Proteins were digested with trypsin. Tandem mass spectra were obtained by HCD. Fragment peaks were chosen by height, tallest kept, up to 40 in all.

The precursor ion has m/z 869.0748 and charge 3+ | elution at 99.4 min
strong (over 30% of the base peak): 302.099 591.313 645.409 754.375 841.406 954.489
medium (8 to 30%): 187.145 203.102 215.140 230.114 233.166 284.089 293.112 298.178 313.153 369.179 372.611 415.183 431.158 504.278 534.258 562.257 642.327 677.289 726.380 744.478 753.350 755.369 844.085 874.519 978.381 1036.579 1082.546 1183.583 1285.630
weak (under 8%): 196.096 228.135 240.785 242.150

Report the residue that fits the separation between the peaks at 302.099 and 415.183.
Observed difference: 113.084. Matching residue: leucine or isoleucine (L/I). Residue mass: 113.084.

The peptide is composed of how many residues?
22 residues long.

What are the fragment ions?
504.278 -> y4 | 591.313 -> y5 +S | 754.375 -> y6 +Y | 841.406 -> y7 +S | 954.489 -> y8 +L | 1082.546 -> y9 +Q | 1183.583 -> y10 +T | 302.099 -> b3 +N(deam)GE | 415.183 -> b4 +L | 562.257 -> b5 +F | 677.289 -> b6 +D | 978.381 -> b8 +DW | 369.179 -> y6-NH3²⁺ | 284.089 -> b3-H2O | 534.258 -> a5 | 187.145 -> int TL-CO | 203.102 -> int TT | 215.140 -> int TL | 230.114 -> int TQ | 242.150 -> int QL | 431.158 -> int DWE

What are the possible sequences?
N(deam)GELFDDWETLTTQLSYSTLDR
Certainty: high, 98%
Not ruled out: none close

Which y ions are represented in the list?
y4, y5, y6, y7, y8, y9 and y10.